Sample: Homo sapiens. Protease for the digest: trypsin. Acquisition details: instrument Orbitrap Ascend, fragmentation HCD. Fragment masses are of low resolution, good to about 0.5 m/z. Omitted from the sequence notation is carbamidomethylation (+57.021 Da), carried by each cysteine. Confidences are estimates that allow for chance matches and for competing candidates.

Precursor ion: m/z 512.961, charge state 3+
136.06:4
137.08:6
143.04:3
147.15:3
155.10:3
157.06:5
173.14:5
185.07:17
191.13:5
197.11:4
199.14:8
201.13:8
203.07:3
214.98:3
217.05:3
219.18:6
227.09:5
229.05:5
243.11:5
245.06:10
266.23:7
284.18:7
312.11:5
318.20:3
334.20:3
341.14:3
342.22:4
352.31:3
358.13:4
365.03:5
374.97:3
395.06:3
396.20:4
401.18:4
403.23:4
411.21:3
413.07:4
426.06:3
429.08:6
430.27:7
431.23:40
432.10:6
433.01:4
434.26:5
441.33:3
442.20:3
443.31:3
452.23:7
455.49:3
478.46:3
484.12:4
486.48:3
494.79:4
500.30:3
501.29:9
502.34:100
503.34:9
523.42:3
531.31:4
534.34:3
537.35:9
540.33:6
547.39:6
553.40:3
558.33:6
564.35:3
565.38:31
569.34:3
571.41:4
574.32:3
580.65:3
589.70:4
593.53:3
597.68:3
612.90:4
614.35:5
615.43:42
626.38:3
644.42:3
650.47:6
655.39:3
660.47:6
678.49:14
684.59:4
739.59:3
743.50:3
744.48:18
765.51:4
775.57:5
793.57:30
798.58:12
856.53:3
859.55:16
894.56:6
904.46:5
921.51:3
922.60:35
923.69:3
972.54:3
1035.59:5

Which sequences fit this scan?
K[Label:13C(6)15N(2)]VESLLDELAFVR[Label:13C(6)15N(4)]
Confidence in the match: 99%
Not ruled out: -

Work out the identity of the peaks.
m/z 185.07: y1
m/z 284.18: y2
m/z 431.23: y3
m/z 502.34: y4
m/z 615.43: y5
m/z 744.48: y6
m/z 859.55: y7
m/z 972.54: y8
m/z 452.23: b4
m/z 565.38: b5
m/z 678.49: b6
m/z 793.57: b7
m/z 922.60: b8
m/z 1035.59: b9
m/z 537.35: a5
m/z 432.10: y3 isotope
m/z 503.34: y4 isotope
m/z 923.69: b8 isotope

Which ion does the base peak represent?
mz=502.34; ion=y4; description=the last 4 residues (AFVR), charge 1+

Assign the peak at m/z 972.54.
The annotation at m/z 972.54 is y8, which stands for the last 8 residues (LDELAFVR), charge 1+.

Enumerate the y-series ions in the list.
y1, y2, y3, y4, y5, y6, y7 and y8.

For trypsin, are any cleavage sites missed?
None were missed.